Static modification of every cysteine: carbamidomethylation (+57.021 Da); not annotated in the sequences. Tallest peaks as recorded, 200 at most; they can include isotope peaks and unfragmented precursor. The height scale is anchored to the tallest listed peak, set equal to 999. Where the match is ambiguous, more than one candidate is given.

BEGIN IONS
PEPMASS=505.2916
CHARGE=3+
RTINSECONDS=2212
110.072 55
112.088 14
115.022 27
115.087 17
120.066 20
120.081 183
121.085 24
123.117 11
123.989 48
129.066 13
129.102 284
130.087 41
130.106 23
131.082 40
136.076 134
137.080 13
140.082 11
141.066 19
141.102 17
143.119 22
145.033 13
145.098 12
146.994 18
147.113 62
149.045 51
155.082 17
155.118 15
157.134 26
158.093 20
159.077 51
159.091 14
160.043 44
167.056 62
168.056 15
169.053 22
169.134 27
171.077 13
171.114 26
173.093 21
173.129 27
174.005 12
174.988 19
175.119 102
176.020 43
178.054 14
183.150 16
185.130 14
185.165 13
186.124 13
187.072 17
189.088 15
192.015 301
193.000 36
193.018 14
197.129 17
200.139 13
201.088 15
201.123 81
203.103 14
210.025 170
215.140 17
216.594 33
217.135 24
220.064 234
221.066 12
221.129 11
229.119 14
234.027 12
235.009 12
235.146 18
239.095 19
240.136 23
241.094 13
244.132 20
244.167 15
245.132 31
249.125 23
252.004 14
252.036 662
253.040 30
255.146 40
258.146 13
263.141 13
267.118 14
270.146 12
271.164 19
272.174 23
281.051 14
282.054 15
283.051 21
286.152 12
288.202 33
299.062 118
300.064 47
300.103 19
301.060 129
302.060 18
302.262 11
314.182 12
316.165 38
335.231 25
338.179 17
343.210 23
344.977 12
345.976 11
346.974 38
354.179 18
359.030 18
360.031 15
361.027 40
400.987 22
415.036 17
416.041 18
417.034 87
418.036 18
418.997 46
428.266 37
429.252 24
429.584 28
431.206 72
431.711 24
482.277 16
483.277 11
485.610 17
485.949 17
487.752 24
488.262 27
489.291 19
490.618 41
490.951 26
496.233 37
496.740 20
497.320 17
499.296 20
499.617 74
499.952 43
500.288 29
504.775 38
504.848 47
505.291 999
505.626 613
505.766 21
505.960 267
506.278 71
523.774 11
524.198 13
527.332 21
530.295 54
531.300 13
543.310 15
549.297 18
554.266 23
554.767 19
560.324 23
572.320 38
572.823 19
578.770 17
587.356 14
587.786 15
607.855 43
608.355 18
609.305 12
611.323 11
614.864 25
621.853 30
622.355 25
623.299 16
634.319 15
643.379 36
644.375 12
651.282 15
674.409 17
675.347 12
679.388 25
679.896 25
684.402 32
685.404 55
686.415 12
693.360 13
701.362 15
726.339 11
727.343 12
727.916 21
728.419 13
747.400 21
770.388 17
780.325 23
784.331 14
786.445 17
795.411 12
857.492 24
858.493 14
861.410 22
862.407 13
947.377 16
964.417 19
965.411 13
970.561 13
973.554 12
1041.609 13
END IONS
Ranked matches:
- REVRPTTFVGVPR (prob. 90%)
Monoisotopic mass: 1512.8525 Da
From protein: Long chain acyl-coA synthetase (LACS, D7G3T1)
Taxon: Ectocarpus siliculosus
Order taken from the database: V3-R4, P5-T7
Peak labels:
Imm-R-NH3: 112.088
Imm-F: 120.081
Imm-F isotope: 121.085
y1-NH3+: 158.093
y1+: 175.119
y3++: 186.124
y2-NH3+: 255.146
b4++: 271.164
y2+: 272.174
b2+: 286.152
y4+: 428.266
prec-H2O+++: 499.296
prec-NH3+++: 499.617
prec-NH3+++ isotope: 499.952
prec-NH3+++ 2nd isotope: 500.288
prec+++: 505.291
prec+++ isotope: 505.626
prec+++ 2nd isotope: 505.960
y5+: 527.332
b10++: 572.320
b10++ isotope: 572.823
y11++: 614.864
b11++: 621.853
b11++ isotope: 622.355
y6+: 674.409
y12++: 679.388
y9+: 973.554

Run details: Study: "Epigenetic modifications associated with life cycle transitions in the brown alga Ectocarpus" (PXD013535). Taxon: Ectocarpus siliculosus. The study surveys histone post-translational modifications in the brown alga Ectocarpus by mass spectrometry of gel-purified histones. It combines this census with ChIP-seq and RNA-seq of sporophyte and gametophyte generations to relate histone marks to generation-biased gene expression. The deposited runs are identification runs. The sample: strain: Ec32; material: histones from isolated nuclei; extract: acid-extracted histones, SDS-PAGE gel band, protease digest. Proteolysis: trypsin. Measured on Q Exactive HF-X (HCD).